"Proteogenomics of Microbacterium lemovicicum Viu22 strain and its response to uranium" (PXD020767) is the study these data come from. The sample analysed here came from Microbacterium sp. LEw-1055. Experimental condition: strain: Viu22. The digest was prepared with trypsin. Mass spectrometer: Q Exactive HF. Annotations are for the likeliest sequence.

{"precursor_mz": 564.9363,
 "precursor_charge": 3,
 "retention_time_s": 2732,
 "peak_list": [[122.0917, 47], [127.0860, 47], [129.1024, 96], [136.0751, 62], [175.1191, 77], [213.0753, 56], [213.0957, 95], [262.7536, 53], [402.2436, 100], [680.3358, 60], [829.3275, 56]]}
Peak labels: 136.0751 -> imm(Y), 175.1191 -> y1, 402.2436 -> y4, 680.3358 -> y6, 829.3275 -> b8
Sequence: NRDAADADALYDAGVR
Confidence in the match: high, 90%
Not ruled out: none
Modified residues: none
Formula: C69H109N23O27
Theoretical neutral mass: 1691.7863 Da
Precursor error: +0.4 ppm
Bonds covered: 4 of 15
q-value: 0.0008
Precursor neutral mass: 1691.787 Da